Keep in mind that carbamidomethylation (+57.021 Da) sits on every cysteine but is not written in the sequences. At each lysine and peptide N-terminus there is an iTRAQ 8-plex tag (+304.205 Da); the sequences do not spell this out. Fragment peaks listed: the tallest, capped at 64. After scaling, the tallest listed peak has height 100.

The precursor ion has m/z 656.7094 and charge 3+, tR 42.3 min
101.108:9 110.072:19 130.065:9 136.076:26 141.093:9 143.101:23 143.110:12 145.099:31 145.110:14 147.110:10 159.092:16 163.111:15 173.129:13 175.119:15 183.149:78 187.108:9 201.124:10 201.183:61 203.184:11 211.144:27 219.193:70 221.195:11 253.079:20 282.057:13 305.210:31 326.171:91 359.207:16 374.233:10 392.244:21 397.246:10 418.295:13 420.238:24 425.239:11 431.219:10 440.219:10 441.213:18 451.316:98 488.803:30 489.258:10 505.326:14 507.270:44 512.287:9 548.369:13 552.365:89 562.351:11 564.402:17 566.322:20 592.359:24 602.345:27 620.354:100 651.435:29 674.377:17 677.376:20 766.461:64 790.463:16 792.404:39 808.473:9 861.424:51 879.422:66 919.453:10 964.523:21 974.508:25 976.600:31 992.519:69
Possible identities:
  SLGDDSLPIDVTK (0.99)
Modified residues: only the fixed ones
Chemical formula: C72[13C]14H146N20[15N]2O29
Monoisotopic mass: 1967.1036 Da
Intensity explained: 46%
Bond coverage: 11 of 12
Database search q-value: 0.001
Protein match: Ankyrin-2-like (C7M84_009642, A0A423T6A9)
Taxon: Penaeus vannamei
Observed mass: 1967.106 Da
Peak identities:
101.108 9 unknown
110.072 19 unknown
130.065 9 unknown
136.076 26 unknown
141.093 9 unknown
143.101 23 unknown
143.110 12 unknown
145.099 31 unknown
145.110 14 unknown
147.110 10 unknown
159.092 16 unknown
163.111 15 unknown
173.129 13 unknown
175.119 15 unknown
183.149 78 unknown
187.108 9 unknown
201.124 10 unknown
201.183 61 unknown
203.184 11 unknown
211.144 27 unknown
219.193 70 unknown
221.195 11 unknown
253.079 20 unknown
282.057 13 unknown
305.210 31 intact tag
326.171 91 internal PID
359.207 16 unknown
374.233 10 unknown
392.244 21 b(1)
397.246 10 unknown
418.295 13 unknown
420.238 24 unknown
425.239 11 internal PIDV
431.219 10 unknown
440.219 10 unknown
441.213 18 unknown
451.316 98 y(1)
488.803 30 y(6)^2
489.258 10 unknown
505.326 14 b(2)
507.270 44 unknown
512.287 9 unknown
548.369 13 unknown
552.365 89 y(2)
562.351 11 b(3)
564.402 17 unknown
566.322 20 unknown
592.359 24 unknown
602.345 27 unknown
620.354 100 unknown
651.435 29 y(3)
674.377 17 unknown
677.376 20 b(4)
766.461 64 y(4)
790.463 16 unknown
792.404 39 b(5)
808.473 9 unknown
861.424 51 b(6)-H2O
879.422 66 b(6)
919.453 10 unknown
964.523 21 a(7)
974.508 25 b(7)-H2O
976.600 31 y(6)
992.519 69 b(7)

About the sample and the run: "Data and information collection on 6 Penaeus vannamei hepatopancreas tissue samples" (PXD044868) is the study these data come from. The sample was taken from Penaeus vannamei. Sample details: material: hepatopancreas; treatment: white spot syndrome virus infection; time: 12 h post infection. Peptides were generated by digestion with trypsin. For these measurements the instrument was Q Exactive HF.